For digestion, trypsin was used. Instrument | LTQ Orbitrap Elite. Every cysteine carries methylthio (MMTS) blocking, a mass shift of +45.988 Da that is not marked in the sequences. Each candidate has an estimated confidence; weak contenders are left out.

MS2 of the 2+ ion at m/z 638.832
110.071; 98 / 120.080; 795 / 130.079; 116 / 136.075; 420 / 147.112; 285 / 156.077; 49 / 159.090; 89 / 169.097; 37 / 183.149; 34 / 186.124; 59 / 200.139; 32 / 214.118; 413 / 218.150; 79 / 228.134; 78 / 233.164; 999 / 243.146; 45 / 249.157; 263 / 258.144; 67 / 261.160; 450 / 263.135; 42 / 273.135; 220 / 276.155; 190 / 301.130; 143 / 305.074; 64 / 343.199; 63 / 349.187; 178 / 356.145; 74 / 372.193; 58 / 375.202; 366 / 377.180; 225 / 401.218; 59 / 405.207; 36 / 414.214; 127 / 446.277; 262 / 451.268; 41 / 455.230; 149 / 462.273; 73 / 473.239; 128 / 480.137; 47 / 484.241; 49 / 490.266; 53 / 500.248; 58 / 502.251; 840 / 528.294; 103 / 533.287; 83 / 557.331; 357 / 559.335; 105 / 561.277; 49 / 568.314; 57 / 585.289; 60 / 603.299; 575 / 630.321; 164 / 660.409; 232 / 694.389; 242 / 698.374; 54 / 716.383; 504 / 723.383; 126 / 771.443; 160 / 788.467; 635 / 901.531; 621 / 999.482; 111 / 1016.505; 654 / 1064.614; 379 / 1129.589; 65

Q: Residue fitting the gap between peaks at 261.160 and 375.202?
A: Delta = 114.042; match: asparagine (N) (residue mass 114.043).

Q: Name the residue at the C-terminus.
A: Lysine, written K.

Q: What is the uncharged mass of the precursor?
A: Applying (m/z − 1.00728) × 2 yields 1275.649 Da.

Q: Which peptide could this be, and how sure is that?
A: FLNWLTPEQ(+0.98)K, near certain

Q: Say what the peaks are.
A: imm(F) (120.080); y1 (147.112); imm(W) (159.090); internal LN-CO (200.139); internal LN (228.134); a2 (233.164); b2-H2O (243.146); y2-H2O (258.144); b2 (261.160); internal NW-CO (273.135); y2 (276.155); internal NW (301.130); internal PEQ(+0.98) (356.145); b3 (375.202); internal WLT (401.218); internal LNW (414.214); y4-H2O (484.241); y8-NH3²⁺ (500.248); y4 (502.251); a4 (533.287); b4 (561.277); y5-H2O (585.289); y5 (603.299); p-NH3²⁺ (630.321); y6-H2O (698.374); y6 (716.383); y8-NH3 (999.482); y8 (1016.505); y9 (1129.589)